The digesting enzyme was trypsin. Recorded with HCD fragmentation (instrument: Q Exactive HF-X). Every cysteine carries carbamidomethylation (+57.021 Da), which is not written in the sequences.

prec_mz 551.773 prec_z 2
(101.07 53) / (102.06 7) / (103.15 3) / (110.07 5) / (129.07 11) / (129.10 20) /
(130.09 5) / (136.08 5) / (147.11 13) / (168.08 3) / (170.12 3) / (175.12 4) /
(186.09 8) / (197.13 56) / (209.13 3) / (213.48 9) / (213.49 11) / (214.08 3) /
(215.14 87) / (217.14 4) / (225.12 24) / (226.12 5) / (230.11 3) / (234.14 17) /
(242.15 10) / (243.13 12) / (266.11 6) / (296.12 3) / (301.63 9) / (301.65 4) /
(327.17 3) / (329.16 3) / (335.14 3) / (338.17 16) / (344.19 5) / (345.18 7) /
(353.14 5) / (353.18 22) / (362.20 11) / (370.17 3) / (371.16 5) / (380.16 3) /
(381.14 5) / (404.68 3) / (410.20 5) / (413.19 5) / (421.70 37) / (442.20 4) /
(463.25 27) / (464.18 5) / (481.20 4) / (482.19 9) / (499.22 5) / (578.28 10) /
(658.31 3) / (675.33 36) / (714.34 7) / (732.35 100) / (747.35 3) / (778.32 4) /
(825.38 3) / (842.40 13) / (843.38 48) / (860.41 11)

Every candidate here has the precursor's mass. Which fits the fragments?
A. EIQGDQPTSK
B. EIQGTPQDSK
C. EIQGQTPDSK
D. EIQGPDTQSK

D (EIQGPDTQSK). Count the b and y ions that match: 7 for A, 7 for B, 7 for C and 10 for D.

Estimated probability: 99%
Assignments: 732.35 is y(7), 215.14 is a(2), 101.07 is Imm-Q, 843.38 is y(8)-NH3, 421.70 is y(8)-H2O^2, 675.33 is y(6), 463.25 is y(4), 225.12 is b(2)-H2O, 353.18 is b(3)-H2O, 129.10 is y(1)-H2O, 234.14 is y(2), 338.17 is y(6)^2, 147.11 is y(1), 842.40 is y(8)-H2O, 243.13 is b(2), 362.20 is y(3), 860.41 is y(8), 578.28 is y(5), 242.15 is internal IQ, 186.09 is internal QG, 102.06 is a(1), 345.18 is y(3)-NH3, 714.34 is y(7)-H2O, 371.16 is internal GPDT, 130.09 is y(1)-NH3, 344.19 is y(3)-H2O, 410.20 is b(4)-H2O, 442.20 is internal PDTQ, 230.11 is internal TQ, 658.31 is y(6)-NH3, 329.16 is y(6)-H2O^2